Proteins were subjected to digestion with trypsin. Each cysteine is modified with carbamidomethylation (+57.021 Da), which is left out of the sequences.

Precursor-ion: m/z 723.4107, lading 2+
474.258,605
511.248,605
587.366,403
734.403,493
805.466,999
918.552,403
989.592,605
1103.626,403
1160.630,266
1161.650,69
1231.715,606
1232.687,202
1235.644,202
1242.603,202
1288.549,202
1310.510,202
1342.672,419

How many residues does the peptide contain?
14 amino acid residues.

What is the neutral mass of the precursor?
1444.807 Da = 2 × (m/z − 1.00728).

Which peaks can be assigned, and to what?
474.258 y4+
511.248 b6-NH3+
587.366 y5+
734.403 y6+
805.466 y7+
918.552 y8+
989.592 y9+
1103.626 y10+
1160.630 y11+
1161.650 y11+ M+1
1231.715 y12+

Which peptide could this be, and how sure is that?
{"LTAGNALAFLGLER": "near certain"}

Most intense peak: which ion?
The m/z 805.466 peak is y7+, meaning the last 7 residues (AFLGLER), charge 1+.

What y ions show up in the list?
y4, y5, y6, y7, y8, y9, y10, y11 and y12.

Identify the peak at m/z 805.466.
The peak at m/z 805.466 belongs to y7+, i.e. the last 7 residues (AFLGLER), charge 1+.

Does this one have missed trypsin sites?
None.